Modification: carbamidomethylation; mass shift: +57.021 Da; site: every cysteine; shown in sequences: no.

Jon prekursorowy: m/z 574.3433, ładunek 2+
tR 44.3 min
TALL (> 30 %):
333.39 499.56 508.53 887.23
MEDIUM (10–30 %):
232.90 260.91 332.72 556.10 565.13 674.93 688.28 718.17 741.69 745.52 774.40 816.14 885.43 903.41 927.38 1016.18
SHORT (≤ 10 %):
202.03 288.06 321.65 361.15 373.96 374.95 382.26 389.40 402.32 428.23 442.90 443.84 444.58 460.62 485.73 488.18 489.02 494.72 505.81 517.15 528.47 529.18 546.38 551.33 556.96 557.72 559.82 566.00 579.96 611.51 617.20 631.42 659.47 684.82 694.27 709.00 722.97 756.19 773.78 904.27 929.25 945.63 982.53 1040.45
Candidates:
1. FLLDKGAASLL | very high
Modifications: none
Precursor error: +6.3 ppm
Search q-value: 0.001
Observed mass: 1146.672 Da
Order not shown by the fragments: F1-L2, D4-K5, G6-A8
Ions assigned: y8 774.40 | y9 887.23 | b2 260.91 | b3 373.96 | b5 617.20 | b8 816.14 | b9 903.41 | b10 1016.18 | b10++ 508.53 | y8-H2O 756.19 | b9-H2O 885.43 | b10-H2O++ 499.56 | a2 232.90 | prec-H2O++ 565.13 | b9 isotope 904.27

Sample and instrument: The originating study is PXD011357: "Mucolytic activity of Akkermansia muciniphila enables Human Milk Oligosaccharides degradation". In terms of species, the sample is from Akkermansia muciniphila ATCC BAA-835. Conditions of this sample: strain: Muc T (ATCC BAA-835); material: cells; genotype: wild type; medium: basal medium with 0.5% purified mucin; time: 15 h. The peptides come from proteins digested with trypsin. Instrument: LTQ Orbitrap (fragmentation by CID). Fragment masses are of low resolution, good to about 0.5 m/z.